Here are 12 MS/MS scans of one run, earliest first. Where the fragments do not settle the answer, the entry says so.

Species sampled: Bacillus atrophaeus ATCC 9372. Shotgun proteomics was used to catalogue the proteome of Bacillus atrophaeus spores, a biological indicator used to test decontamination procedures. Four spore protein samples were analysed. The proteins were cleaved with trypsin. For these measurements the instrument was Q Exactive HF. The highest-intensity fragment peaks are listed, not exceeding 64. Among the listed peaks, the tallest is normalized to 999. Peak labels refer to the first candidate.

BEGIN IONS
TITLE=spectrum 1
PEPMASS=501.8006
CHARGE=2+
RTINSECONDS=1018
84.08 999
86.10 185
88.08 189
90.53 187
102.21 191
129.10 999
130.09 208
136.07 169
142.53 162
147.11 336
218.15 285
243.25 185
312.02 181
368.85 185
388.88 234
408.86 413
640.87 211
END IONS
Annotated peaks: {"imm K-NH3": 84.08, "imm L/I": 86.10, "y1-H2O": 129.10, "y1-NH3": 130.09, "y1": 147.11, "y2": 218.15}
Call: KLNSQTLAK
Confidence: 0.75
Alternative assignments: something else (prob. 0.25)
Measured neutral mass: 1001.587 Da

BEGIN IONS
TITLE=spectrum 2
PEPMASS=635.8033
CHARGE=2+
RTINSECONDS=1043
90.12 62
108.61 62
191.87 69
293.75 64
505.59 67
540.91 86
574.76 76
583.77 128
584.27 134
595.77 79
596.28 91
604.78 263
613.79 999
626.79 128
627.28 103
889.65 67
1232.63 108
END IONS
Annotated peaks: no assignments
Call: unassigned
Measured neutral mass: 1269.592 Da

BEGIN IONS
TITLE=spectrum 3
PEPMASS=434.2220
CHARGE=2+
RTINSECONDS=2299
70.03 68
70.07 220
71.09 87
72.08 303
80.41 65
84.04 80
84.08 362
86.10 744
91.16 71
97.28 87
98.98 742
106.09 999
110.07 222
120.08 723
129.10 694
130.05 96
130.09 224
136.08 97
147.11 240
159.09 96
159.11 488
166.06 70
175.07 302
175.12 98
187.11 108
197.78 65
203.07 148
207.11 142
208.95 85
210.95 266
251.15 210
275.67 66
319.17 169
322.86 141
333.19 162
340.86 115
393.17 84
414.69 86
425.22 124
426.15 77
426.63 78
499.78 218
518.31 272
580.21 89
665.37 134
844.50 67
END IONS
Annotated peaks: {"imm K-NH3": 84.08, "imm F": 120.08, "y1-H2O": 129.10, "y1-NH3": 130.09, "y1": 147.11, "imm W": 159.09, "a2": 175.07, "b2": 203.07, "y5 2+": 333.19, "precursor-H2O 2+": 425.22, "y4": 518.31, "y5": 665.37}
Call: DSFGWKK
Confidence: 0.30
Alternative assignments: something else (prob. 0.70)
Measured neutral mass: 866.429 Da

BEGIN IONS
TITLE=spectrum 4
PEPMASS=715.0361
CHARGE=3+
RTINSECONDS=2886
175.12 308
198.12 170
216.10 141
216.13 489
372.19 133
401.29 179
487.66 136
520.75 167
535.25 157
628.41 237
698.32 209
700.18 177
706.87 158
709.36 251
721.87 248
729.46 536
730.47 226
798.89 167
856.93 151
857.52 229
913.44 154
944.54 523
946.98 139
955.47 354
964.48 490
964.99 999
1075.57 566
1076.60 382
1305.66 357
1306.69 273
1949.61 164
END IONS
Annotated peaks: no assignments
Call: not identified
Measured neutral mass: 2142.086 Da

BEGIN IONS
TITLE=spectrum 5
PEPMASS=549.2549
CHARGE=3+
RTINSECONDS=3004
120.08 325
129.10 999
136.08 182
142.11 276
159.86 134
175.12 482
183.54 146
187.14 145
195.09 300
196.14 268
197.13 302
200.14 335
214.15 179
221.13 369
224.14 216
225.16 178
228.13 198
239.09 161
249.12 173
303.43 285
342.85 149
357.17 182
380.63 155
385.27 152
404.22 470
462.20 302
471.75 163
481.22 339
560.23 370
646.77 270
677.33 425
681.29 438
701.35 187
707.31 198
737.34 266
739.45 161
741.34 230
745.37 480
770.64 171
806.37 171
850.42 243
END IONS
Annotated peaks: no assignments
Call: no peptide assigned
Measured neutral mass: 1644.743 Da

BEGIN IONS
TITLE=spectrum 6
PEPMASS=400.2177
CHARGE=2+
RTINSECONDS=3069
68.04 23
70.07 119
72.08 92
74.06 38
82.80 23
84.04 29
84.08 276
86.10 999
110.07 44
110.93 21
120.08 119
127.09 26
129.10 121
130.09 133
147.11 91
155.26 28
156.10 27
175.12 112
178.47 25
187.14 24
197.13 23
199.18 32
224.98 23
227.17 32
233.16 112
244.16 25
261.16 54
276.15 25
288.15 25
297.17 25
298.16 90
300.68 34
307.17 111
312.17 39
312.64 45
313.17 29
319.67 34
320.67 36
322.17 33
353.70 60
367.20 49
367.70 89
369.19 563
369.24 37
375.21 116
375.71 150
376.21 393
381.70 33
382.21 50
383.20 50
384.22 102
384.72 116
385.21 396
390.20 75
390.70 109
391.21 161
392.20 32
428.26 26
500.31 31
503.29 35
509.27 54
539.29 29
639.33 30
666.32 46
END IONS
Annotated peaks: no assignments
Call: no confident match
Measured neutral mass: 798.421 Da

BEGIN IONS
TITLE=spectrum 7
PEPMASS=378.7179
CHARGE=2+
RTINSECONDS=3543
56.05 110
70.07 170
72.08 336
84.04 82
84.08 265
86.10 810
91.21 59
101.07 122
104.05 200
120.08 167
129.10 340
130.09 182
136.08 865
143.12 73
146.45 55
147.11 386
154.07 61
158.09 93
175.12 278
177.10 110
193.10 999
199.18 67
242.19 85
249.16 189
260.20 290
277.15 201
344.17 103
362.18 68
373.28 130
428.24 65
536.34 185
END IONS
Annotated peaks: no assignments
Call: none found
Measured neutral mass: 755.421 Da

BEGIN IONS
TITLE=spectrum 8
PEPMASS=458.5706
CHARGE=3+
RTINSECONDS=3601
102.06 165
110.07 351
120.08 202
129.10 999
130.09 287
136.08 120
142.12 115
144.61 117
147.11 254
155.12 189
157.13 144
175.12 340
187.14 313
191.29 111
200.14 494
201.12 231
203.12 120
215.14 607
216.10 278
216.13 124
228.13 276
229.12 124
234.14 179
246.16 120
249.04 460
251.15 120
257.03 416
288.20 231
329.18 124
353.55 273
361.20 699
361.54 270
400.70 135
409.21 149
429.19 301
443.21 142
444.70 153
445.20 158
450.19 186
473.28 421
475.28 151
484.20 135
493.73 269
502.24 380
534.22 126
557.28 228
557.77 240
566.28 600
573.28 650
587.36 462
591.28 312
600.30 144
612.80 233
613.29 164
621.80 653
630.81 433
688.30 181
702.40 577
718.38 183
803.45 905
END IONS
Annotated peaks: no assignments
Call: not identified
Measured neutral mass: 1372.690 Da

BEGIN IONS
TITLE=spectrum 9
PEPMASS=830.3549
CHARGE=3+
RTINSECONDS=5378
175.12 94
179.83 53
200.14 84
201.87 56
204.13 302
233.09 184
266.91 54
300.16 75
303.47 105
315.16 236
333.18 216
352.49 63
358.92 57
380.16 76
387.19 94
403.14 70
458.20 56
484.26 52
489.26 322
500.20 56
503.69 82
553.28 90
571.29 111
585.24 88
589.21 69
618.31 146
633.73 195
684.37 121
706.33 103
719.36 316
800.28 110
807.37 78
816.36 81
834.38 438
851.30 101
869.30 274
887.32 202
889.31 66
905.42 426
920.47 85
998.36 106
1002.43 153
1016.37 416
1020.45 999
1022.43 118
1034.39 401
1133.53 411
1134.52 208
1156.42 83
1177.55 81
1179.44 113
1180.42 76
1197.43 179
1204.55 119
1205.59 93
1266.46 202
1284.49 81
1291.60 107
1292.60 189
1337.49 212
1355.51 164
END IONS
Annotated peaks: no assignments
Call: unidentified
Measured neutral mass: 2488.043 Da
Several fragments fit a peptide of similar m/z: EMTHEDGSFYSALDADTEGVEGK, 3+, precursor 830.02. Ions: y2 204.13, y3 333.18, y5 489.26, y6 618.31, y7 719.36, y8 834.38, b8 887.32, y9 905.42, y10 1020.45, b9 1034.39, y11 1133.53, b11 1284.49, y13 1291.60

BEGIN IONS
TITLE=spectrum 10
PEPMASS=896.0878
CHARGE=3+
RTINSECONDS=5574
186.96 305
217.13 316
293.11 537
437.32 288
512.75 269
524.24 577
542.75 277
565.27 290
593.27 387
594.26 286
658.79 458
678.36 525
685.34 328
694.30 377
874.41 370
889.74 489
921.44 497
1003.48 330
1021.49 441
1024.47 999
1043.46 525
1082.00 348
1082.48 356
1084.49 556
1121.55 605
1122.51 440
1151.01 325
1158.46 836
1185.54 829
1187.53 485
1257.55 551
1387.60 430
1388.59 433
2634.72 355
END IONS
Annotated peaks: no assignments
Call: none found
Measured neutral mass: 2685.242 Da

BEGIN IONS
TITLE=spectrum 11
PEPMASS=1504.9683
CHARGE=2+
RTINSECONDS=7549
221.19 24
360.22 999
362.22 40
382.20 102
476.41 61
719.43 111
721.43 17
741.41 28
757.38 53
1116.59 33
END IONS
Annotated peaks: no assignments
Call: no confident match
Measured neutral mass: 3007.922 Da

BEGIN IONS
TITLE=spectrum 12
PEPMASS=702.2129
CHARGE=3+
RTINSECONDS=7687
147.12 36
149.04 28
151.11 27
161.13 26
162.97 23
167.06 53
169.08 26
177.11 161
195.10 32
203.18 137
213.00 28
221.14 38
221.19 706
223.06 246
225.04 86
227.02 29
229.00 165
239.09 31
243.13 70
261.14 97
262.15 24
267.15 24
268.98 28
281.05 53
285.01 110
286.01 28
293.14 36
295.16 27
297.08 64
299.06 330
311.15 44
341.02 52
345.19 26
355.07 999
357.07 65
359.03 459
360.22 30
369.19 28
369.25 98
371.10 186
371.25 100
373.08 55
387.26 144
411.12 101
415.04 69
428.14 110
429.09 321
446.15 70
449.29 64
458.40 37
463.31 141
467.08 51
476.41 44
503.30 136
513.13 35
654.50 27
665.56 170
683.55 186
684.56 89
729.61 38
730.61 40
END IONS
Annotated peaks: no assignments
Call: none found
Measured neutral mass: 2103.617 Da